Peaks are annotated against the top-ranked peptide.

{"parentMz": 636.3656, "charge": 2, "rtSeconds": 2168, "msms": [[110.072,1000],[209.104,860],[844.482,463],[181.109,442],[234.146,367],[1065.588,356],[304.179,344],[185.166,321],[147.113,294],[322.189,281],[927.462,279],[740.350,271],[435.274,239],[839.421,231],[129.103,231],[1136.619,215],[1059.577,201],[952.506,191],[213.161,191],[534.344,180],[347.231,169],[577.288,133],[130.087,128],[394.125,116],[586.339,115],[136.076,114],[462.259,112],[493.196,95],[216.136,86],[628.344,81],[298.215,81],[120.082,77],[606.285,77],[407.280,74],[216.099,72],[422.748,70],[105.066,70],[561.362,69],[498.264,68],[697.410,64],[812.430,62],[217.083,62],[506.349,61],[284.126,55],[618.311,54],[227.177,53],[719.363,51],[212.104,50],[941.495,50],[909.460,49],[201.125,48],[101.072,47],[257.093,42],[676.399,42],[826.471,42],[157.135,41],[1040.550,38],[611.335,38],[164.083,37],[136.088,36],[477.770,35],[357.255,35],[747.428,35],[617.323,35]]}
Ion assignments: 844.482: y8, 234.146: y2, 185.166: a2, 147.113: y1, 129.103: y1-H2O, 1059.577: y10, 213.161: b2, 347.231: y3, 130.087: y1-NH3, 216.136: y2-H2O, 422.748: y8++, 561.362: y5, 284.126: internal PAD, 101.072: Imm-Q, 676.399: y6, 826.471: y8-H2O, 477.770: y9-H2O++, 747.428: y7
Best match: IVSQPADTLLSK, 0.99
Mods: none | Calculated mass: 1270.7133 Da | Precursor mass error: +2.7 ppm | Intensity explained: 29% | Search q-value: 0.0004 | Protein match: Mitochondrial phosphate carrier protein (MIR1, P23641) | Residues: 230-241 | Taxon: Saccharomyces cerevisiae | Observed mass: 1270.717 Da | Residues whose order the peaks leave open: I1-V2, S3-Q4, T8-L9

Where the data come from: Organism(s): Saccharomyces cerevisiae. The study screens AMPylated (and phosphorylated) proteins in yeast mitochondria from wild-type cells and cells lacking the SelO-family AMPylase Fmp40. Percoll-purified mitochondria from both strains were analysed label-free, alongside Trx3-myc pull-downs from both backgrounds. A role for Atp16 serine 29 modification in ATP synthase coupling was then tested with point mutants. The sample: material: mitochondria; genotype: fmp40 deletion; method: Orbitrap Exploris 480, DDA positive mode. Cleavage enzyme: trypsin. Acquired with HCD fragmentation.